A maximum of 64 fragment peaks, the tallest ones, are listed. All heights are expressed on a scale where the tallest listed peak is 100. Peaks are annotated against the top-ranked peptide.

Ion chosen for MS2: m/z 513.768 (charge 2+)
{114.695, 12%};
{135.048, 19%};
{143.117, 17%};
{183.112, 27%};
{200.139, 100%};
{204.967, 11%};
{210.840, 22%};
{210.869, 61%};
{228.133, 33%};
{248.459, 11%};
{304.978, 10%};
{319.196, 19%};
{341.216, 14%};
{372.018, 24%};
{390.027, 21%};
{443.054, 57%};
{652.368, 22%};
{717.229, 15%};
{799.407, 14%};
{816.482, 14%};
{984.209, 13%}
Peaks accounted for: a2 (200.14), b2 (228.13), y3 (319.20), y6 (652.37), y7 (799.41)
Matches:
1) NLM(ox)SFVTAK (confidence 90%)
Intensity explained: 35% | Cleavages seen: 3 of 8 | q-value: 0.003 | Taxon: Bacillus subtilis | Observed mass: 1025.521 Da | Residues the ladder does not order: N1-L2, S4-V6, T7-K9

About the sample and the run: The sample comes from Bacillus subtilis subsp. subtilis str. 168. Sample details: strain: 168. Digestion: trypsin. Acquired on Q Exactive.